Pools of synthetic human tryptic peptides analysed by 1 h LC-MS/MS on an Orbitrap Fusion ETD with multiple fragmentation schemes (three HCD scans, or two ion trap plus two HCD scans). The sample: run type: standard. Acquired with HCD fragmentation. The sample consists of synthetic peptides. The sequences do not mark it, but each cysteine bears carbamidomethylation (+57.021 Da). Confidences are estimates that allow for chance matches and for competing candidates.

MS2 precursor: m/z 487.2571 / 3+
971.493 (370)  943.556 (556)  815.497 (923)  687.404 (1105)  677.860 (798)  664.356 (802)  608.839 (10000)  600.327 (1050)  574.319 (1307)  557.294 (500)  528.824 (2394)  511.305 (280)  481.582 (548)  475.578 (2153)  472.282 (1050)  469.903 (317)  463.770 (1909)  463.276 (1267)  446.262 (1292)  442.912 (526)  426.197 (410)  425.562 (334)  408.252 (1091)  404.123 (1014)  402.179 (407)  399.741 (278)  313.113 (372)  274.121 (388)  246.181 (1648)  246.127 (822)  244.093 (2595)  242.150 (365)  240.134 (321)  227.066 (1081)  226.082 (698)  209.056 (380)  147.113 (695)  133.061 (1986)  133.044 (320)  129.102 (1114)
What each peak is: y1 +K (147.113); y2 +V (246.181); y4 +AE (446.262); y5 +Q (574.319); y6 +L (687.404); y7 +K (815.497); y7 2+ (408.252); y8 +Q (943.556); y8 2+ (472.282); y9 2+ +I (528.824); y10 2+ +C (608.839); b2 +DQ (244.093); b3 +C (404.123); y1-H2O (129.102); y5-NH3 (557.294); y7-NH3 2+ (399.741); y8-H2O 2+ (463.276); y8-NH3 2+ (463.770); y10-NH3 2+ (600.327); y11-NH3 2+ (664.356); b2-H2O (226.082); b2-NH3 (227.066); parent-NH3 3+ (481.582); internal IQ (242.150); internal CI-CO (246.127); internal CI (274.121); internal QCI (402.179); imm(C(cam)) (133.044)
Potential peptides:
1. DQCIQKLQAEVK (prob. 0.99)
Chemical formula: C61H106N18O21S | Monoisotopic mass: 1458.7501 Da | Bonds covered: 9 of 11 | Precursor neutral mass: 1458.749 Da | Order taken from the database: D1-Q2, A9-E10